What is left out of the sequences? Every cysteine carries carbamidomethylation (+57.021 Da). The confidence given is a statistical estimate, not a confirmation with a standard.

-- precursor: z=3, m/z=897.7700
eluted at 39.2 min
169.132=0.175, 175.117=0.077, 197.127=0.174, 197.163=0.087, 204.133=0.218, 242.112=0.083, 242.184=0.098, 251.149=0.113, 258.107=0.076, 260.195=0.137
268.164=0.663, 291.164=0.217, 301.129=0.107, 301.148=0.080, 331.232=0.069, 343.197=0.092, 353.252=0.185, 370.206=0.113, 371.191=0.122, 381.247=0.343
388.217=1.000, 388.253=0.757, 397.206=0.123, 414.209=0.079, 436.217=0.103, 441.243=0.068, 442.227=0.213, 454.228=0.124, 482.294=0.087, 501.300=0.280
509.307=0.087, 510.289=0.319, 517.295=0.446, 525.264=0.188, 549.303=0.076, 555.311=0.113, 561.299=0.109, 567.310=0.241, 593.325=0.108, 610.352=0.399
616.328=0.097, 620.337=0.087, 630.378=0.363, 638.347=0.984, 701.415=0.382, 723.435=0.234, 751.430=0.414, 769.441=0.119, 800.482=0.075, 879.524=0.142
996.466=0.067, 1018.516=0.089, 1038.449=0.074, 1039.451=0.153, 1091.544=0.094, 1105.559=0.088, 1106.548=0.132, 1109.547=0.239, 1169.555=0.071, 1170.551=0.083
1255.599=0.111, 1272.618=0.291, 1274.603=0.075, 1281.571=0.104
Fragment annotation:
m/z 388.217: y(4)
m/z 1272.618: b(11)
m/z 501.300: y(5)
m/z 1109.547: b(10)
m/z 204.133: y(2)
m/z 291.164: y(3)
m/z 371.191: y(4)-NH3
m/z 370.206: y(4)-H2O
m/z 1255.599: b(11)-NH3
m/z 561.299: b(5)
m/z 242.184: b(2)
m/z 616.328: y(6)
m/z 1091.544: b(10)-H2O
m/z 1018.516: y(10)-CH4SO
m/z 242.112: int. PSG
m/z 414.209: int. LYH
m/z 996.466: b(9)
Ranked matches:
1. KLGFDW[+3.9949]ASSLYHLSYGM[+15.9949]VDLPSGK	long shot, 35%
Observed mass: 2690.288 Da

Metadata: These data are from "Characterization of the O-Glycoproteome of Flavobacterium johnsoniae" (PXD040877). The sample analysed here came from Flavobacterium johnsoniae UW101. Conditions of this sample: strain: UW101; material: soluble fraction; extract: SDS-PAGE gel bands, trypsin digest. Enzyme: trypsin. Instrument | Orbitrap Fusion Lumos.